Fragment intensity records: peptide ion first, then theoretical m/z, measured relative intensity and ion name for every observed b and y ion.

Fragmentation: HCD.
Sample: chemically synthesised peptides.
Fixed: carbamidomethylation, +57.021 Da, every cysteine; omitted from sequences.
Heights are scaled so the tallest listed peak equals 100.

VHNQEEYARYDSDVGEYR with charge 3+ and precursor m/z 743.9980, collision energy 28
997.430 | 100 "y16++"
237.135 | 53 "b2"
940.401 | 18 "y8"
338.182 | 13 "y2"
623.315 | 13 "y5"
876.379 | 11 "y14++"
351.178 | 8 "b3"
747.336 | 8 "y12++"
811.858 | 8 "y13++"
703.310 | 5 "b11++"
804.340 | 5 "b13++"
825.374 | 5 "y7"
946.906 | 5 "b16++"

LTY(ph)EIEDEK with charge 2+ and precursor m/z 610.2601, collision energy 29
1005.381 | 100 "y7"
553.718 | 75 "y8++"
1106.429 | 65 "y8"
276.155 | 38 "y2"
587.211 | 31 "b4"
215.139 | 28 "b2"
762.352 | 27 "y6"
520.225 | 26 "y4"
633.309 | 22 "y5"
391.182 | 21 "y3"
147.113 | 14 "y1"
458.169 | 9 "b3"
944.365 | 8 "b7"
700.295 | 6 "b5"
829.338 | 4 "b6"

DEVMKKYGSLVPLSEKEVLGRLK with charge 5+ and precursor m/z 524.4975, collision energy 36
684.914 | 100 "y12++"
245.077 | 90 "b2"
579.846 | 65 "y10++"
456.945 | 57 "y12+++"
473.319 | 31 "y4"
344.145 | 28 "b3"
636.388 | 26 "y11++"
586.404 | 25 "y5"
471.808 | 15 "y8++"
814.515 | 14 "y7"
625.826 | 12 "b11++"
576.292 | 9 "b10++"
536.330 | 6 "y9++"
147.113 | 4 "y1"
407.761 | 4 "y7++"
734.448 | 4 "y13++"
942.609 | 4 "y8"
293.705 | 3 "y5++"
343.240 | 3 "y6++"
386.900 | 3 "y10+++"
475.186 | 3 "b4"
1158.684 | 3 "y10"
260.197 | 2 "y2"
489.968 | 2 "y13+++"
674.352 | 2 "b12++"
715.432 | 2 "y19+++"
731.376 | 2 "b6"
416.298 | 1 "y3"
519.750 | 1 "b9++"
645.336 | 1 "b17+++"
759.112 | 1 "y20+++"

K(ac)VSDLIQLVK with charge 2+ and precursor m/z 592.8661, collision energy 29
915.551 | 100 "y8"
270.181 | 25 "b2"
1014.619 | 11 "y9"
487.324 | 8 "y4"
828.519 | 8 "y7"
147.113 | 7 "y1"
713.492 | 7 "y6"
357.213 | 6 "b3"
600.408 | 6 "y5"
246.181 | 5 "y2"
359.265 | 5 "y3"
472.240 | 3 "b4"
585.324 | 3 "b5"
826.467 | 3 "b7"
698.408 | 2 "b6"
939.551 | 2 "b8"
413.737 | 1 "b7++"
1038.619 | 1 "b9"

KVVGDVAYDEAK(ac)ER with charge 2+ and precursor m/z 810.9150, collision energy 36
1393.659 | 100 "y12"
1023.474 | 87 "y8"
1294.591 | 87 "y11"
674.347 | 75 "y5"
1122.543 | 68 "y9"
952.437 | 49 "y7"
175.119 | 32 "y1"
545.304 | 26 "y4"
789.374 | 26 "y6"
1237.570 | 25 "y10"
1492.728 | 22 "y13"
228.171 | 13 "b2"
327.239 | 11 "b3"
499.287 | 9 "b5"
304.162 | 4 "y2"
384.261 | 4 "b4"
474.267 | 3 "y3"

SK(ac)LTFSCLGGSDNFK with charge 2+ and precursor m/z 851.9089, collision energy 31
258.145 | 100 "b2"
1084.473 | 51 "y10"
1332.589 | 49 "y12"
724.326 | 44 "y7"
371.229 | 37 "b3"
1231.541 | 37 "y11"
1445.673 | 27 "y13"
997.441 | 21 "y9"
837.410 | 20 "y8"
667.305 | 15 "y6"
472.277 | 12 "b4"
408.224 | 10 "y3"
147.113 | 6 "y1"
294.181 | 6 "y2"
523.251 | 6 "y4"
610.283 | 6 "y5"
619.345 | 1 "b5"

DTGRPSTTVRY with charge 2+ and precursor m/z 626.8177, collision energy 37
569.304 | 100 "y10++"
823.431 | 85 "y7"
430.204 | 26 "b4"
536.281 | 21 "b10++"
816.385 | 17 "b8"
217.082 | 14 "b2"
726.378 | 11 "y6"
412.219 | 10 "y7++"
915.453 | 10 "b9"
639.346 | 8 "y5"
182.081 | 6 "y1"
437.251 | 6 "y3"
538.298 | 6 "y4"
715.337 | 6 "b7"
518.780 | 5 "y9++"
338.182 | 4 "y2"
490.270 | 2 "y8++"
408.696 | 1 "b8++"

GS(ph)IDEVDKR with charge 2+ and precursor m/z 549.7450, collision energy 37
303.214 | 100 "y2"
761.379 | 87 "y6"
646.352 | 31 "y5"
175.119 | 21 "y1"
517.309 | 20 "y4"
418.241 | 15 "y3"
381.193 | 6 "y6++"
323.680 | 2 "y5++"
437.735 | 2 "y7++"
874.463 | 1 "y7"

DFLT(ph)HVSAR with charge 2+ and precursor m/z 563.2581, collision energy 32
263.103 | 100 "b2"
569.315 | 94 "y5"
432.257 | 87 "y4"
505.745 | 67 "y8++"
333.188 | 64 "y3"
285.161 | 36 "y5++"
175.119 | 25 "y1"
246.156 | 12 "y2"
750.329 | 9 "y6"
376.187 | 8 "b3"
375.668 | 4 "y6++"
694.260 | 4 "b5"
793.328 | 4 "b6"